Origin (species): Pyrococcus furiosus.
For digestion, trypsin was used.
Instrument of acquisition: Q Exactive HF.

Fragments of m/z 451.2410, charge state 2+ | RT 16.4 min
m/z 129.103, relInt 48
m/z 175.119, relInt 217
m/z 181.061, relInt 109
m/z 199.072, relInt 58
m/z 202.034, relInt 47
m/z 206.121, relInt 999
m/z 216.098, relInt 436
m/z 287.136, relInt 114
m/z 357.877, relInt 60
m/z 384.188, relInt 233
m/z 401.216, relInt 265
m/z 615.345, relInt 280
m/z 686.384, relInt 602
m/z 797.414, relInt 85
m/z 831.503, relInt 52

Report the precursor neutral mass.
900.467 Da, found by subtracting 1.00728 from the m/z and multiplying the difference by 2.

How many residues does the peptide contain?
Length: 8 residues.

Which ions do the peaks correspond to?
* 175.119 = y1 +R
* 401.216 = y3 +PE
* 615.345 = y5 +TL
* 686.384 = y6 +A
* 216.098 = b2 +SQ
* 287.136 = b3 +A
* 384.188 = y3-NH3
* 797.414 = y7-NH3
* 199.072 = b2-NH3

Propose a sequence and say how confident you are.
SQATLPER
Posterior probability: 99%
Close rivals: none

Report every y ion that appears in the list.
y1, y3, y5 and y6.

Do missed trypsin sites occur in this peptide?
Zero.